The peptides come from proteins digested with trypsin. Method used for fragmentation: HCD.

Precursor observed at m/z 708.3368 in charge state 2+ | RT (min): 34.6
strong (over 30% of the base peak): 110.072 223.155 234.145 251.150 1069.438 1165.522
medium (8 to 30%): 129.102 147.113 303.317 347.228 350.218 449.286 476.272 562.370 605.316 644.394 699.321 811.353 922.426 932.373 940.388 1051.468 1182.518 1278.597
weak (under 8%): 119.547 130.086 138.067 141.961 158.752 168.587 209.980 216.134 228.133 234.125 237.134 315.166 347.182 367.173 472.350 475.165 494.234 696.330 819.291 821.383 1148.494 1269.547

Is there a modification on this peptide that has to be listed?
No reportable modification.

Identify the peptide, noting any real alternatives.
{"HINETTDEEISK": "99%"}

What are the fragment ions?
imm. H (110.072), y1-H2O (129.102), y1-NH3 (130.086), y1 (147.113), y2-H2O (216.134), a2 (223.155), internal-IN (228.133), y2 (234.145), b2 (251.150), b3-H2O (347.182), y3 (347.228), internal-TDEE (475.165), y4 (476.272), b4 (494.234), y5 (605.316), b6 (696.330), precursor-H2O²⁺ (699.321), b7 (811.353), y7 (821.383), y8 (922.426), b8 (940.388), y9 (1051.468), b9 (1069.438), y10-NH3 (1148.494), y10 (1165.522), b10 (1182.518), b11 (1269.547), y11 (1278.597)

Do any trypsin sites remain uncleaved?
None.

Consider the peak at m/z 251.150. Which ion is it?
What appears at m/z 251.150 is b2, namely the first 2 residues (HI), charge 1+.

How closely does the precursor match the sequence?
Calc. m/z 708.3361, error +1.0 ppm.